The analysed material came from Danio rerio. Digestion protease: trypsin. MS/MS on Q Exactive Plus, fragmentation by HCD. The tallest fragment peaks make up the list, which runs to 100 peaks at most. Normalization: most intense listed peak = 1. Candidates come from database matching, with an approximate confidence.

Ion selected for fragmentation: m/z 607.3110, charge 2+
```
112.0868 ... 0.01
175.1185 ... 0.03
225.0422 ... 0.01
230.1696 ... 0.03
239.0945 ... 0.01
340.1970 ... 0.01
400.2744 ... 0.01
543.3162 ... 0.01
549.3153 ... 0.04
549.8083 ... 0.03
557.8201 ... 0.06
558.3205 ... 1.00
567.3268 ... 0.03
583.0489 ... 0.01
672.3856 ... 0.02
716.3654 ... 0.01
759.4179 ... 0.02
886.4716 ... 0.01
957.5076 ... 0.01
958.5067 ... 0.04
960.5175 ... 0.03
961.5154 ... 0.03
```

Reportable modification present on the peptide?
Yes. What should be reported: a TMT 6/10/11-plex tag on the N-terminus and phosphorylation on S8.

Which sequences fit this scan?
{"[+229.1629]-GISGQSLS[+79.9663]R": "95%"}

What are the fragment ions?
175.1185,y1
400.2744,b2
672.3856,b5
759.4179,b6
716.3654,y7-H3PO4
558.3205,p-H3PO4 2+
112.0868,R-NH3 immonium
230.1696,intact tag